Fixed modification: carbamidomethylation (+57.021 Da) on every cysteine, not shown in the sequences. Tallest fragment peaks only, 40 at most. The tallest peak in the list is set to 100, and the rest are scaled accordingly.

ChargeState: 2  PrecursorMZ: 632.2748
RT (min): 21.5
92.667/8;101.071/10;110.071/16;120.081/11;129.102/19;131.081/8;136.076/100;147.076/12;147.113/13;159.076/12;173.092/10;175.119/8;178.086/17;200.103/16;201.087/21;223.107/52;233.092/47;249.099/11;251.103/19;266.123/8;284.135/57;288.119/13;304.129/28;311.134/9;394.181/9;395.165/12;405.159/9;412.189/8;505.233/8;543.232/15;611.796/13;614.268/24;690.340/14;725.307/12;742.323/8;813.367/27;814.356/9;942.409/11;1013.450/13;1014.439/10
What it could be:
1) YSAEAQAMQHQ | firm
Elemental formula: C52H78N16O19S | Theoretical neutral mass: 1262.5350 Da | Explained intensity: 78% | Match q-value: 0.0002 | From protein: Mucin-5B (MUC5B, Q9HC84) | Species: Homo sapiens | Observed mass: 1262.535 Da
Interpreted peaks:
immonium Q 101.071
immonium H 110.071
internal SA-CO 131.081
immonium Y 136.076
y(1) 147.076
internal SA 159.076
internal AE-CO 173.092
internal AQ 200.103
internal AE 201.087
a(2) 223.107
b(2)-H2O 233.092
b(2) 251.103
y(2)-H2O 266.123
y(2) 284.135
internal SAE 288.119
b(3)-H2O 304.129
y(3)-H2O 394.181
y(3)-NH3 395.165
y(3) 412.189
y(4) 543.232
y(5) 614.268
y(6)-NH3 725.307
y(6) 742.323
y(7) 813.367
y(8) 942.409
y(9) 1013.450

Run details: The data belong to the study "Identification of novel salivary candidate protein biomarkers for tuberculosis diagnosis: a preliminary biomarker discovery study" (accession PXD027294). Sample organism: Homo sapiens. The sample: material: saliva. enzyme=trypsin. Peptides were fragmented with HCD and the spectra were recorded on Q Exactive.